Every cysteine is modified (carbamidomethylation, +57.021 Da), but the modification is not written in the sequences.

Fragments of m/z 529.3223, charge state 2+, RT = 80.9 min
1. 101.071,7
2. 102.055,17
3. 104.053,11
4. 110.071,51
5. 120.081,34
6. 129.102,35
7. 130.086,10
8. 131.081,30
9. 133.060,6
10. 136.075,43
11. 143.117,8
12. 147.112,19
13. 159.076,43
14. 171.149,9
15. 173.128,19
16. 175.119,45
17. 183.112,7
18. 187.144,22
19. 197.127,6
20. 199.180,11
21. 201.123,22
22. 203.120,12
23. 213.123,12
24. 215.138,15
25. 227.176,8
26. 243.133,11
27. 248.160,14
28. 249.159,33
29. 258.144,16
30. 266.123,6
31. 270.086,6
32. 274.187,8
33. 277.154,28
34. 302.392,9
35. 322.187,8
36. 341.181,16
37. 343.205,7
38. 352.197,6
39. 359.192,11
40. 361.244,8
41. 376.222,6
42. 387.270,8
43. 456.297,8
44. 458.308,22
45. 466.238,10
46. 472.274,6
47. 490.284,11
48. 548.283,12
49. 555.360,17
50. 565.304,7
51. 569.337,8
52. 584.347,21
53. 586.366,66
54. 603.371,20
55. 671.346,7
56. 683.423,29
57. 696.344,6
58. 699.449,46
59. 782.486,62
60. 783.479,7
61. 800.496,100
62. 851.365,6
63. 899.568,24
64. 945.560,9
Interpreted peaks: 175.119 -> y1+ +R | 274.187 -> y2+ +V | 387.270 -> y3+ +L | 458.308 -> y4+ +A | 586.366 -> y5+ +Q | 699.449 -> y6+ +I | 800.496 -> y7+ +T | 899.568 -> y8+ +V | 159.076 -> b2+ +SA | 258.144 -> b3+ +V | 359.192 -> b4+ +T | 472.274 -> b5+ +I | 569.337 -> y5-NH3+ | 782.486 -> y7-H2O+ | 341.181 -> b4-H2O+ | 131.081 -> a2+ | 173.128 -> int. VT-CO | 183.112 -> int. VT-H2O | 187.144 -> int. TI-CO | 197.127 -> int. TI-H2O | 201.123 -> int. VT | 215.138 -> int. TI | 101.071 -> imm Q | 783.479 -> y7-H2O+ isotope
Candidate: SAVTIQALVR (0.99)
PTMs: none | Protein match: Ubiquitin-protein ligase E3B (Ube3b, Q9ES34) | Location: 32-41 | Measured neutral mass: 1056.630 Da

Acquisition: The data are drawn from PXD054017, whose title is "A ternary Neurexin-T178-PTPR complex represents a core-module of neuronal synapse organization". Species in the dataset: Mus musculus and Rattus norvegicus. The protein sample was treated with trypsin for digestion. Fragmented using HCD.